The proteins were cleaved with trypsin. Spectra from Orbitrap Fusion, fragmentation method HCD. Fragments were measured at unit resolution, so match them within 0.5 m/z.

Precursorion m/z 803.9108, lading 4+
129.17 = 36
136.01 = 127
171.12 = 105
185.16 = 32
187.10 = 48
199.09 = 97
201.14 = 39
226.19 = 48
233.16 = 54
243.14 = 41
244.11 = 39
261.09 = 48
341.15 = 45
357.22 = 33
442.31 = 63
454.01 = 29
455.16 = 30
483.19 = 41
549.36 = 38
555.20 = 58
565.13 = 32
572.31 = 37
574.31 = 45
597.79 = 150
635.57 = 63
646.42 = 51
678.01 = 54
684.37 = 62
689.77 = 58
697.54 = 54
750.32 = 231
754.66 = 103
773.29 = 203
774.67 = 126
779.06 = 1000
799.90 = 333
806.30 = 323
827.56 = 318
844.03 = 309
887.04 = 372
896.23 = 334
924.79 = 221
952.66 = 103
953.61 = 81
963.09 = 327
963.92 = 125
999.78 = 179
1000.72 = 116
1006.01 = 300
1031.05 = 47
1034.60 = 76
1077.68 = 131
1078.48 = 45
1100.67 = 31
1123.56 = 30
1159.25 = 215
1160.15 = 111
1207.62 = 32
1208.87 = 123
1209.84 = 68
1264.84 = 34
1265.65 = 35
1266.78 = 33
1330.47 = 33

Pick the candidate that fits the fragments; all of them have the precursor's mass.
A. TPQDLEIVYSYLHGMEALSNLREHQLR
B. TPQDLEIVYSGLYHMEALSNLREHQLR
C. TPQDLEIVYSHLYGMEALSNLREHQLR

A fits best. Matched b and y ions per candidate: 24 for A, 21 for B and 21 for C.

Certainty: 99%
Marked peaks:
immonium Y: 136.01
a_2: 171.12
b_2: 199.09
b_4: 442.31
b_5: 555.20
y_15+++: 597.79
y_16+++: 635.57
b_6: 684.37
y_19+++: 773.29
y_20+++: 806.30
y_14++: 827.56
y_21+++: 844.03
y_22+++: 887.04
y_15++: 896.23
y_23+++: 924.79
y_16++: 952.66
y_24+++: 963.09
y_25-H2O+++: 999.78
b_18++: 1031.05
y_18++: 1077.68
y_19++: 1159.25
y_20++: 1208.87
y_10: 1265.65
y_10 isotope: 1266.78